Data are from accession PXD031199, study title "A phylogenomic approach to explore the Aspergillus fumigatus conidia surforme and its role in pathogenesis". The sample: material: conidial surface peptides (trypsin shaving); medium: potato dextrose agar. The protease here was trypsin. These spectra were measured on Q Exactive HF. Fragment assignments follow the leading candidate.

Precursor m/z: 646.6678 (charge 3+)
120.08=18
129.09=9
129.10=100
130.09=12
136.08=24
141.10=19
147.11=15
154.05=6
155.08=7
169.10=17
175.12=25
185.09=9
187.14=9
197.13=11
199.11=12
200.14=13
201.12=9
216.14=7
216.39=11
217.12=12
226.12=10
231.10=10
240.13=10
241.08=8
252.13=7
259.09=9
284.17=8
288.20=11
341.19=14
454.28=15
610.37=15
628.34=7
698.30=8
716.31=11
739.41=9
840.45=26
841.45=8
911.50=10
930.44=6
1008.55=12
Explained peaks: 129.10: y1-H2O | 130.09: y1-NH3 | 147.11: y1 | 231.10: a2 | 241.08: b2-H2O | 259.09: b2 | 284.17: y2 | 341.19: y3 | 454.28: y4 | 610.37: y6 | 698.30: b6-H2O | 716.31: b6 | 739.41: y7 | 840.45: y8 | 911.50: y9 | 930.44: b8 | 1008.55: y10
Top hit: EEAKEEITPATEGVLGHK
Certainty: 0.99
Elemental formula: C83H136N22O31
Mass error: +3.8 ppm
Explained intensity: 52%
Cleavages seen: 11 of 17
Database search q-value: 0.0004
Residues the ladder does not order: A3-E6, I7-T8, G13-V14